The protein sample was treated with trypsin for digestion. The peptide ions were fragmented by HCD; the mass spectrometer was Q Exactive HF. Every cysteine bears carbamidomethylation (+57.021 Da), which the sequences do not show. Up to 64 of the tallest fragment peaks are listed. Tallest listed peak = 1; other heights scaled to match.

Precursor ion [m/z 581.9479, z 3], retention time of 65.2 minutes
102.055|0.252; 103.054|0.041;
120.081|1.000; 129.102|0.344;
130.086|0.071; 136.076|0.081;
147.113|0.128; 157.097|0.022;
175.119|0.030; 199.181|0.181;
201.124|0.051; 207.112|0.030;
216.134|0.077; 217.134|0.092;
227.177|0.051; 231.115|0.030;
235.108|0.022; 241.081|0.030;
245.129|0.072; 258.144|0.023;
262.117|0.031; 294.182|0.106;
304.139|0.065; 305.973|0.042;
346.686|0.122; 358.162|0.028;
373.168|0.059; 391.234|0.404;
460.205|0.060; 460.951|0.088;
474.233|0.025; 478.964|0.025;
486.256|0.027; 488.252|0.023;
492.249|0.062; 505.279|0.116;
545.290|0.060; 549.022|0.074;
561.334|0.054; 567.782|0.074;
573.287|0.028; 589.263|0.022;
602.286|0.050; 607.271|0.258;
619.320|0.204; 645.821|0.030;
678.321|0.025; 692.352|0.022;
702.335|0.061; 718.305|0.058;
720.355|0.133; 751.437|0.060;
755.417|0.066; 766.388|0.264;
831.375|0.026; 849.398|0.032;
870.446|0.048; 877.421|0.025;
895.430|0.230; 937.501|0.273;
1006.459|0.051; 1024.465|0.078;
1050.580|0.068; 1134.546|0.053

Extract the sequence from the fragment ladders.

The precursor's neutral mass is 1742.822 Da, given m/z 581.9479 and charge 3+.

y series, read from the C-terminus, beginning at water plus a proton (19.018):
y1 147.113: +128.095 = K
y2 294.182: +147.069 = F
y3 391.234: +97.052 = P
y4 505.279: +114.045 = N
y5 619.320: +114.041 = N
y6 766.388: +147.068 = F
y7 895.430: +129.042 = E
y8 1024.465: +129.035 = E
Delta mass, final y ion to intact peptide (MH+): 719.36 = a stretch of undetermined residues

Stepping through the b ions from the N-terminus, beginning from a proton (1.007):
b2 235.108: +234.101 = a gap, perhaps A + Y, or F + S, or H + P
b4 492.249: +257.141 = a gap, perhaps E + K, or R + T
b5 607.271: +115.022 = D
b6 720.355: +113.084 = L/I
b7 849.398: +129.043 = E

Combined: <gap 234.101><gap 257.141>DLEEFNNPFK. These steps give only the mass of each gap. L = Leu or Ile.

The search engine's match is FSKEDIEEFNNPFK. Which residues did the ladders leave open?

234.101 Da is FS, whose residues add up to 234.100.
257.141 Da is KE, whose residues add up to 257.138.
The peptide's calculated mass is 1742.815 Da.

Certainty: confident
Peak assignments:
102.055 immonium E
120.081 immonium F
129.102 y1-H2O
130.086 y1-NH3
147.113 y1
207.112 a2
216.134 int(SK)
217.134 int(PF-CO)
235.108 b2
245.129 int(PF)
258.144 int(KE)
262.117 int(FN)
294.182 y2
304.139 b5++
358.162 int(EDI)
373.168 int(KED)
391.234 y3
460.205 int(SKED)
474.233 b4-H2O
486.256 int(KEDI)
488.252 y4-NH3
492.249 b4
505.279 y4
589.263 b5-H2O
607.271 b5
619.320 y5
720.355 b6
766.388 y6
849.398 b7
877.421 y7-H2O
895.430 y7
1006.459 y8-H2O
1024.465 y8